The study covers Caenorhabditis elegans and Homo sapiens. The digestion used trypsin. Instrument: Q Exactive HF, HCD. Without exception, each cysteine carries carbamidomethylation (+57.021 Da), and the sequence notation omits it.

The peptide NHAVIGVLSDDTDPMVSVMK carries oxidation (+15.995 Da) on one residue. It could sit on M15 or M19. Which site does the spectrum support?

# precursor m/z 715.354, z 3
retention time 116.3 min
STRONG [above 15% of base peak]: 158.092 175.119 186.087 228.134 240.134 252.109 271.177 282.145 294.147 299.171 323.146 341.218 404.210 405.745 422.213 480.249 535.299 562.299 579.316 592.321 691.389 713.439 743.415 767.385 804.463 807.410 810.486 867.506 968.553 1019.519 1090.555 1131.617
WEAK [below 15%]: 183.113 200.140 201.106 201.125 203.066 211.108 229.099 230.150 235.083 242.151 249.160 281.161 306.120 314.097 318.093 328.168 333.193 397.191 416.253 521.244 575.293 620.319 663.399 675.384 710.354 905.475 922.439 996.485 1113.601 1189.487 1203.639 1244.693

Ion evidence (y2 at 294.147, y4 at 480.249 and y5 at 579.316) fits M19, not M15. The modification is assigned to M19: NHAVIGVLSDDTDPMVSVM[Oxidation]K.

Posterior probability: 99%
Ion assignments:
mz,ion
294.147,y2 +M[Oxidation]K
480.249,y4 +SV
579.316,y5 +V
710.354,y6 +M
807.410,y7 +P
404.210,y7(2+)
922.439,y8 +D
252.109,b2 +NH
323.146,b3 +A
422.213,b4 +V
535.299,b5 +I
592.321,b6 +G
691.389,b7 +V
230.150,y2-CH4SO
416.253,y4-CH4SO
743.415,y7-CH4SO
235.083,b2-NH3
306.120,b3-NH3
575.293,b6-NH3
318.093,int. SDD
328.168,int. PMV
Probably co-isolated: LNLANTEITQWK (2+, m/z 715.89): b2 228.134, y2 333.193, b3 341.218, y4 562.299, y5 675.384, y7 905.475, y8 1019.519, y9 1090.555, y10 1203.639